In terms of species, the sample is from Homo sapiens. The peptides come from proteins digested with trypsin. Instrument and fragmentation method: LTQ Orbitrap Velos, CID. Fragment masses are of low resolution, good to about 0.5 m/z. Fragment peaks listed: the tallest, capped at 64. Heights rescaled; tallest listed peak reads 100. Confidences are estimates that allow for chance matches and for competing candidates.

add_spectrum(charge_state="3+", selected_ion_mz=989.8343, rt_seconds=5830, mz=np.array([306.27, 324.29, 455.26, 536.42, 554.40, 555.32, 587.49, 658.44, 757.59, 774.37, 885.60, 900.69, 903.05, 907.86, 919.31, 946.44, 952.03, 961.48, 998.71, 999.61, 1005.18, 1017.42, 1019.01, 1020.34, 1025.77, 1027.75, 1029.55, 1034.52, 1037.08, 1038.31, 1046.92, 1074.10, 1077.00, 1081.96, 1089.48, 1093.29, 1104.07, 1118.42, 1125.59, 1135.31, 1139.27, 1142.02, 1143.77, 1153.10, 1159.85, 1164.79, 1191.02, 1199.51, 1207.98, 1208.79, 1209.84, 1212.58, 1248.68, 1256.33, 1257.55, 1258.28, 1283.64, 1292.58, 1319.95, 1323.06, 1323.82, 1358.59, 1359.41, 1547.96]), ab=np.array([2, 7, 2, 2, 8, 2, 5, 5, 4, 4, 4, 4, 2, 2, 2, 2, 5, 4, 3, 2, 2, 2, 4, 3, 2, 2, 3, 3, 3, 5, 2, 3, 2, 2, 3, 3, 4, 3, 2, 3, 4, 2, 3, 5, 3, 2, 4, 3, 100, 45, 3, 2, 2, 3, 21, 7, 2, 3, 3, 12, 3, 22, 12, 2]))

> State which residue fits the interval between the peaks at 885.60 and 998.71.
Peak-to-peak difference 113.11; matches leucine or isoleucine (L/I), residue mass 113.08.

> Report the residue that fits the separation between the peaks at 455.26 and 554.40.
Here the gap is 99.14, a match for valine (V) with its residue mass of 99.07.

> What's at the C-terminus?
Arginine, symbol R.

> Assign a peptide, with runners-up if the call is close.
DHAMVPLEEAAQEYQEKLQVALGELR
Confidence: 0.99

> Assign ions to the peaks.
306.27 -> b_3-18, 324.29 -> b_3, 455.26 -> b_4, 536.42 -> b_5-18, 554.40 -> b_5, 555.32 -> b_5 isotope, 587.49 -> y_5, 658.44 -> y_6, 757.59 -> y_7, 885.60 -> y_8, 998.71 -> y_9, 1038.31 -> y_18^2, 1164.79 -> b_11, 1207.98 -> y_21^2, 1257.55 -> y_22^2, 1323.06 -> y_23^2, 1358.59 -> y_24^2

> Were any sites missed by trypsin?
1 left uncut: after K17.

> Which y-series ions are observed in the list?
y5, y6, y7, y8, y9, y18, y21, y22, y23 and y24.

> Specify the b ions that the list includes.
b3, b4, b5 and b11.

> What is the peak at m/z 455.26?
The peak at m/z 455.26 is assigned to b_4, which represents the first 4 residues (DHAM), charge 1+.